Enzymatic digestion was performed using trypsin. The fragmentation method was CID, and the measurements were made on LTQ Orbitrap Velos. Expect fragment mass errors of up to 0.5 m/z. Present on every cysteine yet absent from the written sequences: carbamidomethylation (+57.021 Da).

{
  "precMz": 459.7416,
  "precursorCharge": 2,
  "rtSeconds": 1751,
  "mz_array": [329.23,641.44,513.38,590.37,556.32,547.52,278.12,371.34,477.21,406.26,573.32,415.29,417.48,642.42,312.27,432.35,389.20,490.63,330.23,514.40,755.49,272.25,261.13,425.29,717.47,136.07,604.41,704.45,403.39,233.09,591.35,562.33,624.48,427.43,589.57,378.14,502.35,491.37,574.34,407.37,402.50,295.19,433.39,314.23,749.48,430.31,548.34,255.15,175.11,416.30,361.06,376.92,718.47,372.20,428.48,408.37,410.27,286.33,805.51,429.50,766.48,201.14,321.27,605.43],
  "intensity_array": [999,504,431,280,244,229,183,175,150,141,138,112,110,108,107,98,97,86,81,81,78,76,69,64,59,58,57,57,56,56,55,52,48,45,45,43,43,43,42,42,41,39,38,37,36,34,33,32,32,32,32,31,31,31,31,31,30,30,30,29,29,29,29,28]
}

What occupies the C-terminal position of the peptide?
The residue is arginine (R).

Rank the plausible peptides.
YNQAIGPR
Est. probability: 99%

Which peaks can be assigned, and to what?
y1 (175.11) | b2-NH3 (261.13) | y2 (272.25) | b2 (278.12) | y3-NH3 (312.27) | y3 (329.23) | b3-NH3 (389.20) | b3 (406.26) | b3 M+1 (407.37) | y4-NH3 (425.29) | b4 (477.21) | y5 (513.38) | y5 M+1 (514.40) | a5 (562.33) | b5-NH3 (573.32) | b5-NH3 M+1 (574.34) | b5 (590.37) | b5 M+1 (591.35) | y6-NH3 (624.48) | y6 (641.44) | y6 M+1 (642.42) | y7 (755.49)

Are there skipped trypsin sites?
None.

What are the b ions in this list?
b2, b3, b4 and b5.

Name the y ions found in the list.
y1, y2, y3, y5, y6 and y7.